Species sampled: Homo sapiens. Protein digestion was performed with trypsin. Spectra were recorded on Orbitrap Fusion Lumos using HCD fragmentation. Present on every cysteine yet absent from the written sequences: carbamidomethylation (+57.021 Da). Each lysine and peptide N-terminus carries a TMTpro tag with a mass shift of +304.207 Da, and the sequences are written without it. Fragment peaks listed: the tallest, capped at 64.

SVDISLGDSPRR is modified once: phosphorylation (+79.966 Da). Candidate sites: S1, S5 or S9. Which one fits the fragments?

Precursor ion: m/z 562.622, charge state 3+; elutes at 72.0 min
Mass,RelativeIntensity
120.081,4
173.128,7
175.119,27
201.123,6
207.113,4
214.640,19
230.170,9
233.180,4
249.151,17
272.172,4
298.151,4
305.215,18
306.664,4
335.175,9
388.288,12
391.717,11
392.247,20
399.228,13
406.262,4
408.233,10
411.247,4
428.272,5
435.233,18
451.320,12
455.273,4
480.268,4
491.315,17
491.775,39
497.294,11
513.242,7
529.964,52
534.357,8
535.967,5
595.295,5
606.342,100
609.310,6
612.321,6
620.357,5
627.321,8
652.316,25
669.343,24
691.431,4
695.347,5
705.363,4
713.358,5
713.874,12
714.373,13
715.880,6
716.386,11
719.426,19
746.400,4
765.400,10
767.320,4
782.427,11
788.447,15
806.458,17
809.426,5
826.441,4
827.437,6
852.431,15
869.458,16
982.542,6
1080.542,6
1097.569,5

The signal assigned to y6 at 767.320 and b5 at 806.458 is compatible with S9 and not with S5. The assignment to S9 agrees with b1 at 392.247, b3 at 606.342 and b4 at 719.426, while the assignment to S1 does not. The modification is placed on S9, which gives SVDISLGDS(ph)PRR.

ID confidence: 99%
Fragment assignments: b3 = 606.34 | parent-H3PO4+++ = 529.96 | y9-H3PO4++ = 491.78 | y1 = 175.12 | y6-H3PO4 = 669.34 | b1 = 392.25 | b4 = 719.43 | y3++ = 214.64 | intact tag = 305.22 | y8-H3PO4++ = 435.23 | y4-H3PO4++ = 249.15 | b2 = 491.32 | b5 = 806.46 | y8-H3PO4 = 869.46 | b5-H2O = 788.45 | y7-H3PO4++ = 391.72 | y7-H3PO4 = 782.43 | y4-H3PO4 = 497.29 | y6-H3PO4++ = 335.18 | IS-CO internal = 173.13 | y9-H3PO4 = 982.54 | IS internal = 201.12 | y5-H3PO4 = 612.32 | y3 = 428.27 | y10-H3PO4 = 1097.57 | y5-H3PO4++ = 306.66 | y3-NH3 = 411.25 | y6 = 767.32 | a4 = 691.43